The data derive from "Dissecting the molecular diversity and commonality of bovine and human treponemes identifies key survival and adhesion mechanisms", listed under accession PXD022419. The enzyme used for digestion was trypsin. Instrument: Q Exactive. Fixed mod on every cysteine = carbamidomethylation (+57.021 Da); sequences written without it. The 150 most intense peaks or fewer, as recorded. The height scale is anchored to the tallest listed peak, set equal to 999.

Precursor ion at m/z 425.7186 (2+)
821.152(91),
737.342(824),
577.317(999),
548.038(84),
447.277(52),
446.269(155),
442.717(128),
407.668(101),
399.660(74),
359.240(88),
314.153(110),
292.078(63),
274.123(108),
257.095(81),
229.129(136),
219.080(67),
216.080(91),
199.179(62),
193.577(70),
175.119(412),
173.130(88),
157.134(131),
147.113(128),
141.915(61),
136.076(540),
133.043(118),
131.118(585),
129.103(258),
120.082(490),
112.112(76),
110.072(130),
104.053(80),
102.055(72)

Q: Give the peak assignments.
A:
ion	m/z
y5	577.317
y6	737.342
y1	175.119
y4	446.269
y2-17	229.129
immonium C(cam)	133.043
b2	274.123
y3	359.240
immonium M	104.053
internal-MS	219.080
internal-CM	292.078

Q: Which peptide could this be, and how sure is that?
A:
1. LCMSLAR (confident, 99%)

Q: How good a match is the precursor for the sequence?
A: Computed m/z 425.7173, giving +3.0 ppm error.